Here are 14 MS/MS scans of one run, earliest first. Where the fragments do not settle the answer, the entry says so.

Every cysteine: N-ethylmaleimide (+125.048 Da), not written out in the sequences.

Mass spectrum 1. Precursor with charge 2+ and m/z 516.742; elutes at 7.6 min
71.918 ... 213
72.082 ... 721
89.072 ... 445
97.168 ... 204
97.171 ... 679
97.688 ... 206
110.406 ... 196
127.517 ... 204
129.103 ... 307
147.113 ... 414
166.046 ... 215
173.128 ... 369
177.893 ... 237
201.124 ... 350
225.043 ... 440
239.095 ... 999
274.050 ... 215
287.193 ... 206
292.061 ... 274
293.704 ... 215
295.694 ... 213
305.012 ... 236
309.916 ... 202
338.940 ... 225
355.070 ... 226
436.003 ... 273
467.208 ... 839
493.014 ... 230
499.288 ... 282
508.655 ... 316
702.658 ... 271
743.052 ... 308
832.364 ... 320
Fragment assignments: no ion series assigned
Assignment: not identified

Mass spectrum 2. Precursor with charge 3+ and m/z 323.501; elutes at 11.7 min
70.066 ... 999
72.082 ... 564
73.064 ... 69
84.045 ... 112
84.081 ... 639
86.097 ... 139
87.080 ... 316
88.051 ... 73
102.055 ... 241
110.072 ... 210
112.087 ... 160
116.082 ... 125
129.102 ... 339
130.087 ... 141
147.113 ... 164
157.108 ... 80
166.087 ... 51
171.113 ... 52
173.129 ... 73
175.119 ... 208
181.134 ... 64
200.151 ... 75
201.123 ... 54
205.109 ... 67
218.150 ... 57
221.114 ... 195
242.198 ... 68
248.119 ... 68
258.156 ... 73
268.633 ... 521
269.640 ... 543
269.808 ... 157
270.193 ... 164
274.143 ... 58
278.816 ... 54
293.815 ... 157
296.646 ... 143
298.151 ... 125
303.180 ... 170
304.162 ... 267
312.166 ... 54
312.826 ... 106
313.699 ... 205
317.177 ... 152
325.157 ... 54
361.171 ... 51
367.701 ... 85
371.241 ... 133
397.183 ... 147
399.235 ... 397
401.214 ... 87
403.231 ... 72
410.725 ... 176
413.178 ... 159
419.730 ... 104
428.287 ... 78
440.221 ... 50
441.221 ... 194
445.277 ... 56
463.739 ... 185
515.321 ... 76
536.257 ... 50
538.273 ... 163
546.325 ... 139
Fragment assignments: no ion series assigned
Assignment: unassigned

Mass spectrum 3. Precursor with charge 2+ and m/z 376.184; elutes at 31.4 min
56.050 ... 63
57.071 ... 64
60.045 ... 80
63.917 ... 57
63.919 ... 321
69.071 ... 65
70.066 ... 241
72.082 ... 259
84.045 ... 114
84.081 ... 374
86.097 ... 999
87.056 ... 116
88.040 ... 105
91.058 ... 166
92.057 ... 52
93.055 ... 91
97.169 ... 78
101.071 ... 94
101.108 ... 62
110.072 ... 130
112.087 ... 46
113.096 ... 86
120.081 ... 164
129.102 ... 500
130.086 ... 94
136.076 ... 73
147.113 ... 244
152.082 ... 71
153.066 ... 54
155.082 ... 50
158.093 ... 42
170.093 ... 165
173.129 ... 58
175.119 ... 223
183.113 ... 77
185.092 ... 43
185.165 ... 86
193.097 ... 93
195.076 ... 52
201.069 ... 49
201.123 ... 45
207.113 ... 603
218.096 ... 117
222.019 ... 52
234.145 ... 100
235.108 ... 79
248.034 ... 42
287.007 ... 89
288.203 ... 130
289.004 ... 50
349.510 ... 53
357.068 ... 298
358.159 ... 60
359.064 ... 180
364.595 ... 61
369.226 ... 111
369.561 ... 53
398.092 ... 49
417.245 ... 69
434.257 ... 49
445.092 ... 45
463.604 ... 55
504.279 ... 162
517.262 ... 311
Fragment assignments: y(1) +K at 147.113; y(2) +S at 234.145; y(5) +GPE at 517.262; b(2) +SF at 235.108; y(1)-H2O at 129.102; y(1)-NH3 at 130.086; a(1) at 60.045; a(2) at 207.113; P immonium at 70.066; E-H2O immonium at 84.045; K-NH3 immonium at 84.081; K immonium at 101.108; F immonium at 120.081
Assignment: SFGPESK - toss-up

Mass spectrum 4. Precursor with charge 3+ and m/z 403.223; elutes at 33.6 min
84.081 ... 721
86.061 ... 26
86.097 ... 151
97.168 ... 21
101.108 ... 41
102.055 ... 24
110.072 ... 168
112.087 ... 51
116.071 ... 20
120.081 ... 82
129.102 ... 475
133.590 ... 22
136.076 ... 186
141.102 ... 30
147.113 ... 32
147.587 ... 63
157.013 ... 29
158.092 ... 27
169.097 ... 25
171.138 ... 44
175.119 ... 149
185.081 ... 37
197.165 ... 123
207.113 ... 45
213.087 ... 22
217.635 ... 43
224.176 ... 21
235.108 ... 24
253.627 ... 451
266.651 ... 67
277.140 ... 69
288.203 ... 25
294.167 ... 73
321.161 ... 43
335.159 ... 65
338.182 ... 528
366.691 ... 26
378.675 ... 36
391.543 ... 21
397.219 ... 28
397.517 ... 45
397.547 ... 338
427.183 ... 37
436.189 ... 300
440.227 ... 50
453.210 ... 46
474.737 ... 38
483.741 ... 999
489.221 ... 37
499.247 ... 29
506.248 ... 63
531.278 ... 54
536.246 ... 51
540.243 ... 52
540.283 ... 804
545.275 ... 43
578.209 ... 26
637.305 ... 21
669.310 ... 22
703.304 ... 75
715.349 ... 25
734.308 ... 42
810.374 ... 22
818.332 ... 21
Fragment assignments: y(1) +R at 175.119; y(4)^2+ +NSR at 266.651; y(6)^2+ +AE at 366.691; y(7)^2+ +F at 440.227; y(8)^2+ +S at 483.741; y(9)^2+ +I at 540.283; y(1)-NH3 at 158.092; y(6)-NH3 at 715.349; y(8)-H2O^2+ at 474.737; y(9)-H2O^2+ at 531.278; b(2)-H2O at 224.176; a(1) at 101.108; p-H2O^3+ at 397.219; p-NH3^3+ at 397.547; K-NH3 immonium at 84.081; L/I immonium at 86.097; E immonium at 102.055; R-NH3 immonium at 112.087; F immonium at 120.081
Assignment: KISFAENSRR - near certain
Probably mixed in: HRPDYSDYR [z=3] - b(2) at 294.167; y(2) at 338.182; y(3) at 453.210; b(4) at 506.248; y(4) at 540.243; b(5) at 669.310; y(5) at 703.304; y(6) at 818.332

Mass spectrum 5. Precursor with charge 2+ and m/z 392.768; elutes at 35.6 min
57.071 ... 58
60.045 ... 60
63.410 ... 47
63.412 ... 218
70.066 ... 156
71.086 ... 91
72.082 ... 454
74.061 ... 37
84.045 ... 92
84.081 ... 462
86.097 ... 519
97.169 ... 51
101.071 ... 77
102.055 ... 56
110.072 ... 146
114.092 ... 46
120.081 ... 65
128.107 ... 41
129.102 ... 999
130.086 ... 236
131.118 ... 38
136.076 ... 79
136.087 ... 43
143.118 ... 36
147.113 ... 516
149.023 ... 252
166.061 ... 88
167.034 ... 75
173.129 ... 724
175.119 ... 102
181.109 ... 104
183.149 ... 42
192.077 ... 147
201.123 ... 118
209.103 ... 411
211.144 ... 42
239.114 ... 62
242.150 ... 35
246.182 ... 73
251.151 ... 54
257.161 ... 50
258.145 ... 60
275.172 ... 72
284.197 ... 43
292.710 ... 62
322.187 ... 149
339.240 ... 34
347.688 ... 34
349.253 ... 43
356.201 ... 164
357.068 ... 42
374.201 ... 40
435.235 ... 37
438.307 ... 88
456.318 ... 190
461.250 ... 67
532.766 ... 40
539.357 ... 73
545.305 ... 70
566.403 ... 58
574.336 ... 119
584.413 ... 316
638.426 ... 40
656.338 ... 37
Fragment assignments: y(1) +K at 147.113; y(2) +V at 246.182; y(4) +PI at 456.318; y(5) +K at 584.413; y(5)^2+ at 292.710; y(6)^2+ +I at 349.253; b(2) +SI at 201.123; b(5) +KPI at 539.357; b(6) +V at 638.426; y(1)-H2O at 129.102; y(1)-NH3 at 130.086; y(4)-H2O at 438.307; y(5)-NH3^2+ at 284.197; a(1) at 60.045; a(2) at 173.129; int. PI-CO at 183.149; int. PI at 211.144; int. IKP at 339.240; P immonium at 70.066; V immonium at 72.082; K-NH3 immonium at 84.081; L/I immonium at 86.097
Assignment: SIKPIVK - likely

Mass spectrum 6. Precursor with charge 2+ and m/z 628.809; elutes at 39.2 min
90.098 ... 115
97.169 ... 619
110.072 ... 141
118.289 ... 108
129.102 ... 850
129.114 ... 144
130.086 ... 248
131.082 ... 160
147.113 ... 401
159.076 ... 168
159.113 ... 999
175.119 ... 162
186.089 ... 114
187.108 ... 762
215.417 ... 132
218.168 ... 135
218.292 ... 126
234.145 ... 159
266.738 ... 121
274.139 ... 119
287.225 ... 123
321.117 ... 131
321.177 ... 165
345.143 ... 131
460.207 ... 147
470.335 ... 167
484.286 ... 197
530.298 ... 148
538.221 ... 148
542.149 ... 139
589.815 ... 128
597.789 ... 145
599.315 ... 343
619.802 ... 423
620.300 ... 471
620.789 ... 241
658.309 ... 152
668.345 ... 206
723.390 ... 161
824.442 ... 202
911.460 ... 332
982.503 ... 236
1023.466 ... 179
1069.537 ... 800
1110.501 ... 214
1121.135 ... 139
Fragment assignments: y(1) +K at 147.113; y(2) +S at 234.145; y(3) +S at 321.177; y(6) +YSS at 658.309; b(4) at 484.286; b(5) +D at 599.315; b(9) at 1023.466; b(10) +S at 1110.501; y(1)-H2O at 129.102; y(1)-NH3 at 130.086; b(8)-NH3^2+ at 460.207; a(1) at 129.114; p-H2O^2+ at 619.802; p-NH3^2+ at 620.300
Assignment: RVLDDYSSSSK - very likely

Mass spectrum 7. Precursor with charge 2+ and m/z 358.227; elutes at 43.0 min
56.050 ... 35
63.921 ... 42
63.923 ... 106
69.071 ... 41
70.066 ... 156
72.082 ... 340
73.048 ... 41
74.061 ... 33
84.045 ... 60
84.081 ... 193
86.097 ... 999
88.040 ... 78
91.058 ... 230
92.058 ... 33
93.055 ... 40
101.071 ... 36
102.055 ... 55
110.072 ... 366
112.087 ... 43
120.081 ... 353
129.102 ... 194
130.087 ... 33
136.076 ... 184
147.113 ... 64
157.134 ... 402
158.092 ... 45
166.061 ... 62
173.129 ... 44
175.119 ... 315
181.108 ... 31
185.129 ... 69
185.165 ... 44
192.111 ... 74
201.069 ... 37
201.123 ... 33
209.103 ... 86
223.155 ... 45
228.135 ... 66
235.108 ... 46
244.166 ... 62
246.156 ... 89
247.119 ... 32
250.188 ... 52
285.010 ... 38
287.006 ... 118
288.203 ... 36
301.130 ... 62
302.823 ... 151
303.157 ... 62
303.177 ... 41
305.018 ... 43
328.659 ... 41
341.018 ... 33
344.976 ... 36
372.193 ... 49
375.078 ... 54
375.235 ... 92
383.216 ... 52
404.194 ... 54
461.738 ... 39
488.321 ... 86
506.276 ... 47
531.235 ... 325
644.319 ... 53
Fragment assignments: no ion series assigned
Assignment: no confident match

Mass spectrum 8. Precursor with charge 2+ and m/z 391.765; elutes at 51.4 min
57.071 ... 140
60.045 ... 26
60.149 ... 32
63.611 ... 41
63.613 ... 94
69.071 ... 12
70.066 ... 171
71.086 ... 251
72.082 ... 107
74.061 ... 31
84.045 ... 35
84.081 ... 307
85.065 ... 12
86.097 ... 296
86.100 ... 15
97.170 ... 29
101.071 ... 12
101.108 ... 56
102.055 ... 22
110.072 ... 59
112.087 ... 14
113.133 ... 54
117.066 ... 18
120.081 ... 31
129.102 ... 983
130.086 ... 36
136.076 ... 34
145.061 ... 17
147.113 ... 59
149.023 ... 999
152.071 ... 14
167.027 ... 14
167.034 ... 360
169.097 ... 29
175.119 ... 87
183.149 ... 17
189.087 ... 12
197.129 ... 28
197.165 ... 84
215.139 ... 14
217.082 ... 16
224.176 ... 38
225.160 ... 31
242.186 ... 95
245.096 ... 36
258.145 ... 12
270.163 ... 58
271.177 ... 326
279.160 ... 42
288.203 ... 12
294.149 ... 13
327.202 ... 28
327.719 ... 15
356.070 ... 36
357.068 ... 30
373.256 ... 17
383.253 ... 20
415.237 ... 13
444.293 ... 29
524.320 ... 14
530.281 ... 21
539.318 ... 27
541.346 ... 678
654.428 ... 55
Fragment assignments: y(1) +R at 175.119; y(3) +VV at 373.256; y(4) +A at 444.293; y(5) +P at 541.346; y(5)^2+ at 271.177; y(6) +L at 654.428; y(6)^2+ at 327.719; b(2) +KL at 242.186; y(5)-NH3 at 524.320; b(2)-H2O at 224.176; b(2)-NH3 at 225.160; b(4)-NH3^2+ at 197.129; a(1) at 101.108; p-NH3^2+ at 383.253; P immonium at 70.066; V immonium at 72.082; K-NH3 immonium at 84.081; L/I immonium at 86.097; R-NH3 immonium at 112.087
Assignment: KLPAVVR - very likely

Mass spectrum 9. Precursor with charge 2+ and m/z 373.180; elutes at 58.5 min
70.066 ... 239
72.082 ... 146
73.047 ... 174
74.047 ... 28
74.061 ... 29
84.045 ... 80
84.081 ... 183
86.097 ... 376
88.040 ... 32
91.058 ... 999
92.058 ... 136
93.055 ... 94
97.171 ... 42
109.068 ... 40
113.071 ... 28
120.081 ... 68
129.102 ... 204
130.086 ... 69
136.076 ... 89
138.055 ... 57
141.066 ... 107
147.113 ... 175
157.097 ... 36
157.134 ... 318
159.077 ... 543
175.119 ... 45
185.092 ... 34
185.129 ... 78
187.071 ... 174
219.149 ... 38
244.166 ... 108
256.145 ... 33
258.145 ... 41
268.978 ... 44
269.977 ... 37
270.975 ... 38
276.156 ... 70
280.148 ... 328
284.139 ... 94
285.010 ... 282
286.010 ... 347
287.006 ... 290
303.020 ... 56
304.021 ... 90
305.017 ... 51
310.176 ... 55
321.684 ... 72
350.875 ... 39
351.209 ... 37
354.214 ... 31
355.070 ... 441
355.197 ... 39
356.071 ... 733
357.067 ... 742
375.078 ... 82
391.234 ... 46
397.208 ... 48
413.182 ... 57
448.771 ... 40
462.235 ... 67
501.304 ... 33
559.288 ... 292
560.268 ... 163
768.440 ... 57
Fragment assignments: no ion series assigned
Assignment: not identified

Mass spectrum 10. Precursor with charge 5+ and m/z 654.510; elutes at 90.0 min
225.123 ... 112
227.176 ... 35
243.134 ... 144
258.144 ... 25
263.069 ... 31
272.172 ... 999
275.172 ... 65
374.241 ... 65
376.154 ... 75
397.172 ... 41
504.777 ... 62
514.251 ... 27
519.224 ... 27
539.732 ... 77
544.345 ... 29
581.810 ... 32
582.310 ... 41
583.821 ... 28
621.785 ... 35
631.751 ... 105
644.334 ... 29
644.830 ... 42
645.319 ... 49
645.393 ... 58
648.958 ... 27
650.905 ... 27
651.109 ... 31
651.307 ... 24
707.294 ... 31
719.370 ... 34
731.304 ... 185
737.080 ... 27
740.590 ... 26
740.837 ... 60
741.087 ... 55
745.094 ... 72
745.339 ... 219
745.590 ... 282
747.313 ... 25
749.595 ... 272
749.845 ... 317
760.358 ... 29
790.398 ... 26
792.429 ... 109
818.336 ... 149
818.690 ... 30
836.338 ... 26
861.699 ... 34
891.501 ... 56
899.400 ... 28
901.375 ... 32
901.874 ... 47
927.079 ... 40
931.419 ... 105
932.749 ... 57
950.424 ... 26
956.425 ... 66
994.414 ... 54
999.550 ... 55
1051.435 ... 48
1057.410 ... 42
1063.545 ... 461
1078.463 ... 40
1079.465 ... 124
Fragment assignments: no ion series assigned
Assignment: no confident match

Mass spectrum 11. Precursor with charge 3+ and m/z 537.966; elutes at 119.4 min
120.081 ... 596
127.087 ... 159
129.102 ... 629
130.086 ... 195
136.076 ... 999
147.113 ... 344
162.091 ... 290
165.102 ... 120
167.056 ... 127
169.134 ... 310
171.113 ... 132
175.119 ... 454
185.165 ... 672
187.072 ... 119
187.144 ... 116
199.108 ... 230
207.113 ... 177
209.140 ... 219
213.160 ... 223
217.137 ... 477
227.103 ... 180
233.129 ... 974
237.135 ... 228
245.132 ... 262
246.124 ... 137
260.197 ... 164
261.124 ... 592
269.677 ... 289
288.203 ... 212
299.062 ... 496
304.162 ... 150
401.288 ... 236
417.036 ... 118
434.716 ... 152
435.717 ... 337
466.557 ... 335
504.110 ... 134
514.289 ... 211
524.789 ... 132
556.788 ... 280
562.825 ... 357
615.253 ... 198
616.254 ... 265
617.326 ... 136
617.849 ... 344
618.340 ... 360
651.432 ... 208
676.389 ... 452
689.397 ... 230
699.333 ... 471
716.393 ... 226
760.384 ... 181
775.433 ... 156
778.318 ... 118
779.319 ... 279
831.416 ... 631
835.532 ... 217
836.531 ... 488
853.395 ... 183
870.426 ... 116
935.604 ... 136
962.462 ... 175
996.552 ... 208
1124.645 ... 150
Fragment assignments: no ion series assigned
Assignment: unknown

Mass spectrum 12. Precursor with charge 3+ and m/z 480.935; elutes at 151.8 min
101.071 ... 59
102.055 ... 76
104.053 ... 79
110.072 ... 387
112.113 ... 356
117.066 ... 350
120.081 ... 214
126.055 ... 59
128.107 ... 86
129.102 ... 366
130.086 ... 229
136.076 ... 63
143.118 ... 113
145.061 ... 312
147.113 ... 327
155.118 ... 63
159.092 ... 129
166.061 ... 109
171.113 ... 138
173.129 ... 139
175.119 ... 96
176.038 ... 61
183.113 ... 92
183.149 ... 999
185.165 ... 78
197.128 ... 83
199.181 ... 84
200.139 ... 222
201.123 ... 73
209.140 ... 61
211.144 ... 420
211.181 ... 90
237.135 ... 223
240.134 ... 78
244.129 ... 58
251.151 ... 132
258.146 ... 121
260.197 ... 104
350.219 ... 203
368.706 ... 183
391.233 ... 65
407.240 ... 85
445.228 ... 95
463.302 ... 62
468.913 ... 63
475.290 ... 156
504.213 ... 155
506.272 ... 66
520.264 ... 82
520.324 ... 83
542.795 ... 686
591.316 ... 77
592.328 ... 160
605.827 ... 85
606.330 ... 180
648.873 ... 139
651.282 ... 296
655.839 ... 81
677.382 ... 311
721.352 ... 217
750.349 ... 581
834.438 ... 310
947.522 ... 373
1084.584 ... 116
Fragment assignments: no ion series assigned
Assignment: unassigned

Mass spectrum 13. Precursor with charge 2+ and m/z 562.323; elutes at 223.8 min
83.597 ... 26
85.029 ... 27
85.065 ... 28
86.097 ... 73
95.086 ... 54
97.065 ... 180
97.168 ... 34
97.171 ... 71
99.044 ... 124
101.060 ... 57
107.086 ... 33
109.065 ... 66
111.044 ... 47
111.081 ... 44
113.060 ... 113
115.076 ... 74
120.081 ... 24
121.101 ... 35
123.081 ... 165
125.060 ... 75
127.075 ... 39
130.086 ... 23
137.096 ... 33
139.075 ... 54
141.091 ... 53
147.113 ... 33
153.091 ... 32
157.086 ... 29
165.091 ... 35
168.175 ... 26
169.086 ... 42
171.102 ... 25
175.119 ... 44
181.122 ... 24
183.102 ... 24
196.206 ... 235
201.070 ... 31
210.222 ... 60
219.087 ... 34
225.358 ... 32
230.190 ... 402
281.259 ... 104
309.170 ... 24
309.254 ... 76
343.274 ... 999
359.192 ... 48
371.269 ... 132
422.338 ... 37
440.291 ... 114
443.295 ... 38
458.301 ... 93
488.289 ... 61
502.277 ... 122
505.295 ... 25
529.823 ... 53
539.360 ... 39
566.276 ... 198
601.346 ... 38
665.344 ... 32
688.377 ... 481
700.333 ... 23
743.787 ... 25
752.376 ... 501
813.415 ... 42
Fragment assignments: no ion series assigned
Assignment: not identified

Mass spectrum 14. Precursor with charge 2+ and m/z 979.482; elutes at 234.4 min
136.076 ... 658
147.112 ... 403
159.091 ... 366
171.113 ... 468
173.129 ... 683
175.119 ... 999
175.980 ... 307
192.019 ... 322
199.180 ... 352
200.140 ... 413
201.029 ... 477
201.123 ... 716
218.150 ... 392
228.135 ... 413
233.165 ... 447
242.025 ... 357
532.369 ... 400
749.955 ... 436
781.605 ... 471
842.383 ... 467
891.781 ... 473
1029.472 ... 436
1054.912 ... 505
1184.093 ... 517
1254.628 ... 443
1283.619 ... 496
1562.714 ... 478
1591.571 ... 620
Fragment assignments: no ion series assigned
Assignment: none found

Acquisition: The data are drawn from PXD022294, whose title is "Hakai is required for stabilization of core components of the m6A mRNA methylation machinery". Source species: Drosophila melanogaster. Experimental condition: strain: S2R+; material: cells; genotype: control knockdown (lacZ dsRNA). The sample was digested using trypsin. The instrument was Q Exactive Plus, and the fragmentation method was HCD.